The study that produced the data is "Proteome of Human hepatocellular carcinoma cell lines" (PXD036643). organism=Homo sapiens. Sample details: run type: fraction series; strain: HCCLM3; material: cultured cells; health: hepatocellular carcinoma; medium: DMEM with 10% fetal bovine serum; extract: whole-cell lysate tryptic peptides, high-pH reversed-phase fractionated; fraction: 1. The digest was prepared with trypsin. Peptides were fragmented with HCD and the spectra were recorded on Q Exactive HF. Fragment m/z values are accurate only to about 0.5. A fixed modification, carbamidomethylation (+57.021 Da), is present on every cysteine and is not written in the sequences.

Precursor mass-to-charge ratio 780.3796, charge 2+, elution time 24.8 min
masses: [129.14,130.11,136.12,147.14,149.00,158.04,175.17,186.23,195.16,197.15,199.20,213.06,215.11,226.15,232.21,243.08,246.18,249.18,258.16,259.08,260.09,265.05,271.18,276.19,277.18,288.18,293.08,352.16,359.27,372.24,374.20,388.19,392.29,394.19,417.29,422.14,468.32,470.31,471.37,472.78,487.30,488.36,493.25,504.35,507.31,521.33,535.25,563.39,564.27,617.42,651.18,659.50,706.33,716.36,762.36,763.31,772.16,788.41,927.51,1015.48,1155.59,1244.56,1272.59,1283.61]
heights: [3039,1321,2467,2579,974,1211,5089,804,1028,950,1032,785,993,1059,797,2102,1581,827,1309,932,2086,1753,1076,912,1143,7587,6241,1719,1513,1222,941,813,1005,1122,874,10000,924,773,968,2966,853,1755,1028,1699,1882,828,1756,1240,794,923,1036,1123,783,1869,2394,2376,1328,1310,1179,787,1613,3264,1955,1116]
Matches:
- MQQLDRENQELR 0.99
Elemental formula: C62H106N22O23S; Theoretical neutral mass: 1558.7522 Da; Explained intensity: 31%; Backbone bonds with an ion: 8 of 11; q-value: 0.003; Precursor neutral mass: 1558.745 Da; Order taken from the database: M1-Q2, L4-D5, E7-N8
Peak assignments:
y1-NH3 158.04
y1 175.17
a2 232.21
b2-NH3 243.08
b2 260.09
y2-NH3 271.18
y2 288.18
b3 388.19
y3 417.29
y7++ 472.78
y6 788.41
b8 1015.48
y9-NH3 1155.59
a10 1244.56
b10 1272.59
y10-NH3 1283.61